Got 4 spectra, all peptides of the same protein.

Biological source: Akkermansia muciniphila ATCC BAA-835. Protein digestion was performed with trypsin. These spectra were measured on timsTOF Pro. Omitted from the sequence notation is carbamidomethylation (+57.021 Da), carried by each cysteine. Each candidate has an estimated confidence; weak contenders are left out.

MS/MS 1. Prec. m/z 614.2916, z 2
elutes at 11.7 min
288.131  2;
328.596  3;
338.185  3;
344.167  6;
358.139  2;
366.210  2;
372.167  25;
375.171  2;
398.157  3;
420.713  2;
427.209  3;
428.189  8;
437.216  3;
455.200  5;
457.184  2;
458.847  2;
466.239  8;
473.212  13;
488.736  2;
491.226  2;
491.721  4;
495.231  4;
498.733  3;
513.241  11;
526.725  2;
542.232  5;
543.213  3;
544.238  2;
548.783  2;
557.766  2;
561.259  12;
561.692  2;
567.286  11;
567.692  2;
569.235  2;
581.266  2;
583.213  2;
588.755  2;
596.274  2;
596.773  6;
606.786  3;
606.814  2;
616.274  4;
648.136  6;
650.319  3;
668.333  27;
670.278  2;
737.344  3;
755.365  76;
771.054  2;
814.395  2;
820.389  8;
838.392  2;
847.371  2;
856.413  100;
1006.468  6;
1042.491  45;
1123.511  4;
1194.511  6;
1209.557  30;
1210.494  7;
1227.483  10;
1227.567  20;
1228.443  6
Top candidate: NAWTSTTQYR
Confidence in the match: 99%
Peak labels: 288.131 internal WT, 338.185 y2, 344.167 a3, 372.167 b3, 455.200 b4-H2O, 466.239 y3, 473.212 b4, 513.241 y8-NH3 2+, 542.232 b5-H2O, 543.213 b5-NH3, 567.286 y4, 650.319 y5-H2O, 668.333 y5, 755.365 y6, 856.413 y7, 1042.491 y8, 1227.567 parent

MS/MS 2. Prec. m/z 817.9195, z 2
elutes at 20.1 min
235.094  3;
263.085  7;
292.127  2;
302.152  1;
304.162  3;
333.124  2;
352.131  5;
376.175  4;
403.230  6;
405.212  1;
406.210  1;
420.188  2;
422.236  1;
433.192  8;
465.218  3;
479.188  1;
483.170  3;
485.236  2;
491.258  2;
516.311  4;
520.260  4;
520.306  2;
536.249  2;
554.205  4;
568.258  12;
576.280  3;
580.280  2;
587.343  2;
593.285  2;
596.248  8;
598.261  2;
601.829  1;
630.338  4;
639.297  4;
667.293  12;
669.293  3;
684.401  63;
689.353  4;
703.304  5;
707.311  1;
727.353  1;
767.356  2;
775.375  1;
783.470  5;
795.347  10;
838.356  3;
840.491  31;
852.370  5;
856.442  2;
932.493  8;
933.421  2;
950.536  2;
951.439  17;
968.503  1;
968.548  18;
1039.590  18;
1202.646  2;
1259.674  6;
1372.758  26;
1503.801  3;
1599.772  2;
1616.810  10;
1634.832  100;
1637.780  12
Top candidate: MMIGYAQGVPAIVER
Confidence in the match: 99%
Peak labels: 235.094 a2, 263.085 b2, 292.127 internal GYA, 302.152 internal MIG, 304.162 y2, 376.175 b3, 403.230 y3, 405.212 internal IGYA, 420.188 internal GYAQ, 433.192 b4, 465.218 internal MIGY, 516.311 y4, 520.306 y10 2+, 568.258 a5, 587.343 y5, 596.248 b5, 601.829 y11 2+, 630.338 y12 2+, 639.297 a6, 667.293 b6, 684.401 y6, 767.356 a7, 783.470 y7, 795.347 b7, 840.491 y8, 852.370 b8, 933.421 b9-H2O, 950.536 y9-H2O, 951.439 b9, 968.548 y9, 1039.590 y10, 1202.646 y11, 1259.674 y12, 1372.758 y13, 1503.801 y14, 1634.832 parent

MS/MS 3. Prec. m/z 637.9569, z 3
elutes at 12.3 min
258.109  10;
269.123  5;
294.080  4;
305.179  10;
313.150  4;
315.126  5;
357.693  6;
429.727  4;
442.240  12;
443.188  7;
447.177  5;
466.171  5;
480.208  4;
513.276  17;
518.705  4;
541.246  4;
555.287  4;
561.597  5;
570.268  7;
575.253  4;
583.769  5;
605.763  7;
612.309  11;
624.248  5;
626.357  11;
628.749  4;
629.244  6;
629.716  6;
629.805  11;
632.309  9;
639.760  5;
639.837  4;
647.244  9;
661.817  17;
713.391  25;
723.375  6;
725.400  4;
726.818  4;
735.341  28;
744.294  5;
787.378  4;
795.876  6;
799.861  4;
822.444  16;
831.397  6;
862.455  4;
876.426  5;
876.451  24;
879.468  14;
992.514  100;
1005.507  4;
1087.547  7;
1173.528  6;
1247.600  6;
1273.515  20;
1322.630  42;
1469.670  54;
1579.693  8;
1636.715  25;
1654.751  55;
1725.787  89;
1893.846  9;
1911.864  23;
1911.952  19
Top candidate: DAAGQM(ox)GPYEYSLAHTGK
Confidence in the match: 99%
Peak labels: 258.109 b3, 305.179 y3, 315.126 b4, 429.727 y8-H2O 2+, 442.240 y4, 443.188 b5, 513.276 y5, 626.357 y6, 629.244 b7-H2O, 647.244 b7, 661.817 y12 2+, 713.391 y7, 726.818 y13-NH3 2+, 735.341 y13 2+, 744.294 b8, 876.451 y8, 1005.507 y9, 1247.600 y11-H2O, 1322.630 y12, 1469.670 y13, 1579.693 y14-H2O, 1636.715 y15-H2O, 1654.751 y15, 1725.787 y16

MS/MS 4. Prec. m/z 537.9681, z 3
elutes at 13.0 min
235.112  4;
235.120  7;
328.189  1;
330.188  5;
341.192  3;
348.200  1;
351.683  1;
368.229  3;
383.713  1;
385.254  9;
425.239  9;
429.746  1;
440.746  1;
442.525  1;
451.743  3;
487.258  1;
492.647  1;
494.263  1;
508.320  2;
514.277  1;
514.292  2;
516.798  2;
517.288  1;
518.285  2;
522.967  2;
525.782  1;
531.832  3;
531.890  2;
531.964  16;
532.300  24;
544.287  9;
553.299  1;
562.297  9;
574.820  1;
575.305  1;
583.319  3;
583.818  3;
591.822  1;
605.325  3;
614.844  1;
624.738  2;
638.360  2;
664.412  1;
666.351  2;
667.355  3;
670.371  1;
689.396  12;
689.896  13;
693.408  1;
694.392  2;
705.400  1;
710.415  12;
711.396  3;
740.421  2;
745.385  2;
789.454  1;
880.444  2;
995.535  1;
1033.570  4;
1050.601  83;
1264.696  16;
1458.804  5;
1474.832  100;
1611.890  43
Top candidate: HPLVDPSRPVEPLR
Confidence in the match: 99%
Peak labels: 235.120 b2, 330.188 b3-H2O, 341.192 internal PSR, 348.200 b3, 368.229 y3-NH3, 385.254 y3, 425.239 internal PLVD, 451.743 b8 2+, 514.292 y4, 516.798 y9-H2O 2+, 517.288 y9-NH3 2+, 531.964 parent-H2O 3+, 532.300 parent-H2O 3+ 13C, 544.287 b5-H2O, 562.297 b5, 583.319 y10 2+, 583.818 y10 2+ 13C, 605.325 b11-H2O 2+, 666.351 internal PSRPVE, 689.396 y12 2+, 689.896 y12 2+ 13C, 710.415 y6, 1033.570 y9-NH3, 1050.601 y9, 1264.696 y11, 1474.832 y13, 1611.890 parent

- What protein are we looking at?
  Nickel-dependent hydrogenase large subunit (Amuc_2129, B2UPR0).

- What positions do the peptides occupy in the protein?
  NAWTSTTQYR (40-49), MMIGYAQGVPAIVER (399-413), DAAGQMGPYEYSLAHTGK (525-542), HPLVDPSRPVEPLR (543-556).

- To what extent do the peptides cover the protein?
  Sequence coverage is 10% (57 of 585 residues).